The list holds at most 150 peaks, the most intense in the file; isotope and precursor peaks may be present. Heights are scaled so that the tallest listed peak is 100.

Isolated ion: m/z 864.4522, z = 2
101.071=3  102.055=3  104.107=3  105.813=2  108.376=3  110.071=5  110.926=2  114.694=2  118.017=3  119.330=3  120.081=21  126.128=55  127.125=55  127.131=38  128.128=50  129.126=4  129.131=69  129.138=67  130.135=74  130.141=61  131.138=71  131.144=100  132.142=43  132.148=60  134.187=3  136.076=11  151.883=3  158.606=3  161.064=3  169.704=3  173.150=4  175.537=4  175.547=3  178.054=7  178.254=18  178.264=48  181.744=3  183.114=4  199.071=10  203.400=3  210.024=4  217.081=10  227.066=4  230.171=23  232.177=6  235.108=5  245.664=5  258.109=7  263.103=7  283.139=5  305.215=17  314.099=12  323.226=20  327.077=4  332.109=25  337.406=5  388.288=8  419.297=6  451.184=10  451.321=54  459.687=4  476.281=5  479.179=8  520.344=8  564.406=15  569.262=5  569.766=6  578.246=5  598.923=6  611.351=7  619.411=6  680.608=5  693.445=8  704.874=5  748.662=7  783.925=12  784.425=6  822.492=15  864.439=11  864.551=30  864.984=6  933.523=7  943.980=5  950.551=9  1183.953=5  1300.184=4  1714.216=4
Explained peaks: 451.321 y1, 564.406 y2, 693.445 y3, 822.492 y4, 950.551 y5, 217.081 b2, 332.109 b3, 479.179 b4, 578.246 b5, 933.523 y5-NH3, 199.071 b2-H2O, 314.099 b3-H2O, 451.184 a4, 101.071 imm(Q), 102.055 imm(E), 120.081 imm(F), 305.215 tag ion, 126.128 reporter, 127.125 reporter, 127.131 reporter, 128.128 reporter, 129.126 reporter, 129.131 reporter, 129.138 reporter, 130.135 reporter, 130.141 reporter, 131.138 reporter, 131.144 reporter, 132.142 reporter, 132.148 reporter
Plausible peptides:
#1 DTDFVSLQEELK[+304.2071]	0.99
Modified residues: a TMTpro tag on K12
Formula: C70[13C]7H123N15[15N]2O27
Precursor error: -3.0 ppm
Taxon: Mus musculus
Measured neutral mass: 1726.890 Da

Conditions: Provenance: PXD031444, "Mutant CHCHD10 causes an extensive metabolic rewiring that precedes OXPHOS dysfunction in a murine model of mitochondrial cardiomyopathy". The sample derives from Mus musculus. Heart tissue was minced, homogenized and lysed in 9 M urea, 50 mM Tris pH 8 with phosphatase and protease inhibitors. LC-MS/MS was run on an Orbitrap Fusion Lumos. Experimental condition: material: heart. Proteins were digested with trypsin. Instrument used: Orbitrap Fusion Lumos. Fragmentation used: HCD.